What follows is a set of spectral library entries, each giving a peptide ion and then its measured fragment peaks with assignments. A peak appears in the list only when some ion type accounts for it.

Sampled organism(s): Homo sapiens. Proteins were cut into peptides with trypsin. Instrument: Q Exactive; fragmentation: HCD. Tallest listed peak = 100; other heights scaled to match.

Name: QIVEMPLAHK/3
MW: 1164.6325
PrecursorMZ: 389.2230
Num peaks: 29
84.045 39 Imm-E-H2O
84.082 19 Imm-K-NH3
86.097 69 Imm-L/I
101.072 8 a1
102.056 27 Imm-E
104.054 100 Imm-M
110.073 23 Imm-H
129.103 19 y1-H2O
130.087 13 y1-NH3
147.115 23 y1
214.157 16 a2
224.143 12 b2-H2O
242.152 9 b2
266.165 12 y2-H2O
283.180 24 y5²⁺
284.175 24 y2
322.193 8 int LAH
323.212 13 b3-H2O
324.199 12 b3-NH3
341.221 8 b3
355.214 22 y3
419.245 10 int PLAH
452.255 39 b4-H2O
453.247 15 b4-NH3
468.302 16 y4
470.260 12 b4
565.352 63 y5
583.301 8 b5-H2O
696.393 11 y6
How sure: firm, 99%

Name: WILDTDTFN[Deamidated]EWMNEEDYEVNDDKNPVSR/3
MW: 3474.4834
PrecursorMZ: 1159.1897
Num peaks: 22
272.179 100 a2
300.175 44 b2
413.252 5 b3
458.281 24 y4
528.279 5 b4
572.314 17 y5
700.405 12 y6
744.352 5 b6
815.443 19 y7
930.458 7 y8
961.925 10 y16²⁺
1027.455 14 y17²⁺
1044.504 19 y9
1120.477 20 y18²⁺
1143.564 16 y10
1184.994 8 y19²⁺
1242.523 12 y20²⁺
1272.621 11 y11
1316.044 12 y21²⁺
1357.590 9 y22-H2O²⁺
1366.583 11 y22²⁺
1435.655 18 y12
How sure: good, 95%

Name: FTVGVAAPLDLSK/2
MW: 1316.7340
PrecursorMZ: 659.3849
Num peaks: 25
120.082 86 Imm-F
129.104 18 y1-H2O
147.114 12 y1
157.100 7 int VG
173.130 16 int TV-CO
201.126 13 int TV
221.131 49 a2
228.135 8 int GVA
231.115 65 b2-H2O
234.146 11 y2
249.125 47 b2
256.168 12 int VGV
258.148 9 int TVG
330.186 20 b3-H2O
347.233 10 y3
387.206 12 b4-H2O
405.216 20 b4
439.256 8 int PLDL
462.256 18 y4
526.288 8 int PLDLS
672.399 97 y6
743.436 46 y7
814.477 100 y8
970.568 78 y10
1069.631 30 y11
How sure: firm, 99%

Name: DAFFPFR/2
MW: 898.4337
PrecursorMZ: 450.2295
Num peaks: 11
70.066 12 Imm-P
88.040 3 a1
120.082 100 Imm-F
159.077 33 a2
175.120 25 y1
187.074 17 b2
334.141 6 b3
402.217 7 y3-NH3
419.245 49 y3
566.314 31 y4
713.386 22 y5
How sure: good, 95%